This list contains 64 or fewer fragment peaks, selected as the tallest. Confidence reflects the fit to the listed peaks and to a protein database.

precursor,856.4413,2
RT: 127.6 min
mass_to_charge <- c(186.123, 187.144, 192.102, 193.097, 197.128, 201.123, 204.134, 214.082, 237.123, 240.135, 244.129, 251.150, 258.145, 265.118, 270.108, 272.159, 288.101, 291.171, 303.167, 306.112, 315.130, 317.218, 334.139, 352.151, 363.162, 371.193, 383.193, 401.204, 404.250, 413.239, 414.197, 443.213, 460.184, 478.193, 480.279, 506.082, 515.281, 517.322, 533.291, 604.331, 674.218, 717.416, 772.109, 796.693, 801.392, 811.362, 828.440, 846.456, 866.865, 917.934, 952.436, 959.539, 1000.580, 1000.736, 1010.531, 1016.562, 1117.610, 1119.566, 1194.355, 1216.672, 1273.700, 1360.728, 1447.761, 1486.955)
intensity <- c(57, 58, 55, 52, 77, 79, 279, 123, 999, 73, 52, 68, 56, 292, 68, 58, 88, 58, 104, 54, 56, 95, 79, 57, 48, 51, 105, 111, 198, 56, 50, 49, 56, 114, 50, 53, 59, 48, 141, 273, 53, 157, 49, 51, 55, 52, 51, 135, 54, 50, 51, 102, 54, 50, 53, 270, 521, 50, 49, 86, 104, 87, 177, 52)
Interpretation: TYSSGVTGLEIAESIGK (confidence 99%)
PTMs: none | Molecular formula: C74H122N18O28 | Intensity explained: 70% | Backbone bonds with an ion: 14 of 16 | Protein: Threonine--tRNA ligase (thrS, Q8KAN0) | Position in protein: 22-38 | Organism: Chlorobaculum tepidum | Measured neutral mass: 1710.868 Da | Residues the ladder does not order: T1-Y2, G16-K17
Peak labels: {"204.134": "y2", "317.218": "y3", "404.250": "y4", "533.291": "y5", "604.331": "y6", "717.416": "y7", "846.456": "y8", "959.539": "y9", "1016.562": "y10", "1117.610": "y11", "1216.672": "y12", "1273.700": "y13", "1360.728": "y14", "1447.761": "y15", "265.118": "b2", "352.151": "b3", "186.123": "y2-H2O", "515.281": "y5-H2O", "828.440": "y8-H2O", "334.139": "b3-H2O", "478.193": "b5-H2O", "237.123": "a2", "201.123": "int(VT)", "240.135": "int(GVT-H2O)", "244.129": "int(SGV)", "258.145": "int(GVT)", "272.159": "int(TGL)", "401.204": "int(TGLE)", "413.239": "int(GLEI)", "443.213": "int(EIAE)"}

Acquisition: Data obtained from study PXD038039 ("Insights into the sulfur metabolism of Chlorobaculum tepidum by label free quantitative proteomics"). The sample derives from Chlorobaculum tepidum TLS. The sample: material: whole cell lysate; time: 20 hours post incubation. Protein cleavage by trypsin. Fragmentation type: HCD.